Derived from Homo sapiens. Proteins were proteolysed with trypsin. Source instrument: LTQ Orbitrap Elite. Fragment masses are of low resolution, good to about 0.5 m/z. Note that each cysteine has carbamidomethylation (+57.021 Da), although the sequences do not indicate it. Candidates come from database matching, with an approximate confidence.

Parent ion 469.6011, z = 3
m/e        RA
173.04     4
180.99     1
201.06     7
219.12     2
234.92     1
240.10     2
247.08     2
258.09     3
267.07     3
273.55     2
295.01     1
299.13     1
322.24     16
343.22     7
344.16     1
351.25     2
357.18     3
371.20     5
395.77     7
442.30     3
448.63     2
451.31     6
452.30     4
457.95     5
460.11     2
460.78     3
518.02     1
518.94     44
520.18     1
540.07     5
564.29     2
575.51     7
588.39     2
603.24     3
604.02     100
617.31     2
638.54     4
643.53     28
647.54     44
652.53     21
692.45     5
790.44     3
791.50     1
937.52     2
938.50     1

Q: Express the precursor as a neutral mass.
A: The calculation (m/z − 1.00728) × 3 returns 1405.781 Da.

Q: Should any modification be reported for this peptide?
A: Yes, modified as follows: a heavy SILAC label on R12.

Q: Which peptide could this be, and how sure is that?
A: LSGLVFFPHLDR(+6) (confidence 99%)

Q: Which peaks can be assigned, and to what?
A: y5 at 643.53, y5++ at 322.24, y6 at 790.44, y6++ at 395.77, y7 at 937.52, y8++ at 518.94, y9++ at 575.51, y10++ at 604.02, y11++ at 647.54, b2 at 201.06, b3 at 258.09, b4 at 371.20, b6 at 617.31, b3-H2O at 240.10, a2 at 173.04, a4 at 343.22, a5 at 442.30, y6 M+1 at 791.50, y7 M+1 at 938.50

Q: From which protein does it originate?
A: Nuclease EXOG, mitochondrial (EXOG, Q9Y2C4), residues 275 to 286.

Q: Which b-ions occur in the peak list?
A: b2, b3, b4 and b6.

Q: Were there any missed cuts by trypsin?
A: There are none.